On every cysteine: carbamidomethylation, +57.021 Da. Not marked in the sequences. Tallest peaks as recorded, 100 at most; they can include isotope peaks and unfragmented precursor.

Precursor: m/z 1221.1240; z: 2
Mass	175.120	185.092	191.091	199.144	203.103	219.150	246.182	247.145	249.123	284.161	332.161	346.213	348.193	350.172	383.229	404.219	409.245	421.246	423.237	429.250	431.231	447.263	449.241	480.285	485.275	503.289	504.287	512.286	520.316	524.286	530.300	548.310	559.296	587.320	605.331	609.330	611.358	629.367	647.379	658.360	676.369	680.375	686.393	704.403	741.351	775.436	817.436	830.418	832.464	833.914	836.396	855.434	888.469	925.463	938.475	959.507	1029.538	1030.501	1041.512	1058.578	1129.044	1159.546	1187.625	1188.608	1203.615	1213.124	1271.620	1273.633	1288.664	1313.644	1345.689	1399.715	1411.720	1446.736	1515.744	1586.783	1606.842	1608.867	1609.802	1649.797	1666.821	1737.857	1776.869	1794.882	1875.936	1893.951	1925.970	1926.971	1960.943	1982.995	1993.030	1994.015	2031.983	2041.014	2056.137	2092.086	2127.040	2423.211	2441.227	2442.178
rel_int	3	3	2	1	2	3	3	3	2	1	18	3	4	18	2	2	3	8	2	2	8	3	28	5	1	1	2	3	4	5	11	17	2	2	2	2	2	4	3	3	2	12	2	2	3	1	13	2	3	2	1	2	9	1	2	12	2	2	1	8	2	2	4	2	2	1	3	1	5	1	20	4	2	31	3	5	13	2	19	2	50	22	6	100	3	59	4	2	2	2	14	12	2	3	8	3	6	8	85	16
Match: TTFVVVGAGYTGTEVAAHGVTFTR
Reliability: 99%
Monoisotopic mass: 2440.2387 Da
Mass error: -2.1 ppm
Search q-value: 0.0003
Measured neutral mass: 2440.233 Da
Order taken from the database: G19-V20, F22-T23
Identified fragments: 1794.88 -> y(18) | 1893.95 -> y(19) | 1666.82 -> y(16) | 1446.74 -> y(14) | 449.24 -> b(4) | 1737.86 -> y(17) | 1345.69 -> y(13) | 1609.80 -> y(15) | 350.17 -> b(3) | 332.16 -> b(3)-H2O | 548.31 -> b(5) | 1993.03 -> y(20) | 817.44 -> y(7) | 959.51 -> y(9) | 680.38 -> y(6) | 530.30 -> b(5)-H2O | 888.47 -> y(8) | 1058.58 -> y(10) | 431.23 -> b(4)-H2O | 421.25 -> a(4) | 1776.87 -> y(18)-H2O | 524.29 -> y(4) | 1288.66 -> y(12) | 520.32 -> a(5) | 348.19 -> int TFV | 629.37 -> b(6)-H2O | 1187.63 -> y(11) | 175.12 -> y(1) | 247.15 -> int FV | 647.38 -> b(6) | 346.21 -> int FVV | 832.46 -> b(9) | 2092.09 -> y(21) | 1875.94 -> y(19)-H2O | 219.15 -> int FV-CO | 185.09 -> b(2)-H2O | 447.26 -> int TFVV | 833.91 -> y(16)(2+) | 203.10 -> b(2) | 686.39 -> b(7)-H2O | 938.48 -> y(19)-H2O(2+) | 1649.80 -> y(16)-NH3 | 704.40 -> b(7) | 423.24 -> y(3) | 249.12 -> int TF | 775.44 -> b(8) | 199.14 -> int VV

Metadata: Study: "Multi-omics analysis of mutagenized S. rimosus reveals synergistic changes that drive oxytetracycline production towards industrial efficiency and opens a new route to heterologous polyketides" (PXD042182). Sample origin: Streptomyces rimosus subsp. rimosus. Conditions of this sample: material: cells. Digestion of the proteins employed trypsin. Instrument: Q Exactive HF. The peak lists were processed by MaxQuant, which moves fragments of known charge to their 1+ m/z.